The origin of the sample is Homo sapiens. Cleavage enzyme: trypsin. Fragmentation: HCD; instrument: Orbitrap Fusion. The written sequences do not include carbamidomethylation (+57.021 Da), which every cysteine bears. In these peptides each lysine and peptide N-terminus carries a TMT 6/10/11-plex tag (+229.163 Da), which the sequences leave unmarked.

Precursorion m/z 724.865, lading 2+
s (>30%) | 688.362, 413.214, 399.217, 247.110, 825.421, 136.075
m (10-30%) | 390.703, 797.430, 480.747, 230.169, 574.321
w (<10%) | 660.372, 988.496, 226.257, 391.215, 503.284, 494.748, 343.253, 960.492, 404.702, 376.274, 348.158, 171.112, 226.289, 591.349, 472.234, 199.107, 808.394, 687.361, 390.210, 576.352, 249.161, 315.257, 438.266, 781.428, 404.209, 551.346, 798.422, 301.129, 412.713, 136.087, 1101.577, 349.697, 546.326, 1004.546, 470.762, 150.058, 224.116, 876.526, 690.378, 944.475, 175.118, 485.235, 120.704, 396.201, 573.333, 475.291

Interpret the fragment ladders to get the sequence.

With m/z 724.865 and charge 2+, the precursor has a neutral mass of 1447.715 Da.

y series, read from the C-terminus, beginning at water plus a proton (19.018):
y1 150.058: +131.040 = M
y2 247.110: +97.052 = P
y3 348.158: +101.048 = T
Mass difference, last y ion to MH+: 1100.56 = unidentified residues

Beginning at a proton (1.007), read the b ions from the N-terminus:
b1 343.253: +342.246 = L/I with the terminal +229.16
b2 503.284: +160.031 = C(+57.02)
b3 574.321: +71.037 = A
b4 688.362: +114.041 = N
b5 825.421: +137.059 = H
b7 1101.577: +276.156 = tentatively L/I + Y, order unknown
From the last b ion up to MH+ less water: 329.14 = unidentified residues

Sequence with mass gaps: LCANH(276.156 Da)TPM. Any L could be I.

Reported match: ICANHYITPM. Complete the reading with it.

276.156: YI, 276.147 by calculation
Total: 1447.715 Da calculated, 1447.715 Da from the precursor.

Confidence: 99%
Fragment ions: imm Y at 136.075, y1 at 150.058, int TP-CO at 171.112, int TP at 199.107, whole tag at 230.169, y2 at 247.110, int HY at 301.129, a1 at 315.257, b1 at 343.253, y3 at 348.158, b5-H2O++ at 404.209, b5-NH3++ at 404.702, b5++ at 413.214, a2 at 475.291, b6++ at 494.748, b2 at 503.284, a3 at 546.326, b3 at 574.321, a4 at 660.372, b4 at 688.362, a5 at 797.430, b5-NH3 at 808.394, b5 at 825.421, b7 at 1101.577